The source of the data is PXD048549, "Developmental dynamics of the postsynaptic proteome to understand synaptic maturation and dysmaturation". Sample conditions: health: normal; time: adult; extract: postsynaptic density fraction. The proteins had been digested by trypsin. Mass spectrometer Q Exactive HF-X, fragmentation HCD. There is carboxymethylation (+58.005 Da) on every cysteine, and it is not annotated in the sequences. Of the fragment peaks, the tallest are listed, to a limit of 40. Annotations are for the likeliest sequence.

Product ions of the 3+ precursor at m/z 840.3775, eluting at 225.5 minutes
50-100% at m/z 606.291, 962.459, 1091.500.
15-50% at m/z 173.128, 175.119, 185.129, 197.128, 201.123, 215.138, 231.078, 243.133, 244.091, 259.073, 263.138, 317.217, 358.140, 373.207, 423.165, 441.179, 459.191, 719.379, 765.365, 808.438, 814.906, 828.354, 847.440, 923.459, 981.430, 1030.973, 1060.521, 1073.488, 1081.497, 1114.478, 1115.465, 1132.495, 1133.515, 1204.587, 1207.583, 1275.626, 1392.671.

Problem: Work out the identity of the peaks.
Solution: {"y1+ +R": 175.119, "y6+": 808.438, "y7+ +D": 923.459, "y8+ +H": 1060.521, "y9+ +F": 1207.583, "y11+ +GQ": 1392.671, "y12++ +H": 765.365, "y13++ +V": 814.906, "y16++ +CGD": 981.430, "y17++ +V": 1030.973, "y18++ +T": 1081.497, "b2+ +CP": 259.073, "b3+ +V": 358.140, "b4+ +T": 459.191, "b4-H2O+": 441.179, "a2+": 231.078, "internal-VT-CO": 173.128, "internal-PV": 197.128, "internal-VT": 201.123, "internal-EL-CO": 215.138, "internal-EL": 243.133}

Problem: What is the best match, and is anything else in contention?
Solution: CPVTVCGDVHGQFHDLMELFR
How sure: 99%
Probably co-isolated: WNTDNTLGTEIAIEDQICQGLK (3+, m/z 840.75): y3+ 317.217, y5+ 606.291, y6+ 719.379, y8+ 962.459, y9+ 1091.500, b10+ 1132.495, y10+ 1204.587, y11+ 1275.626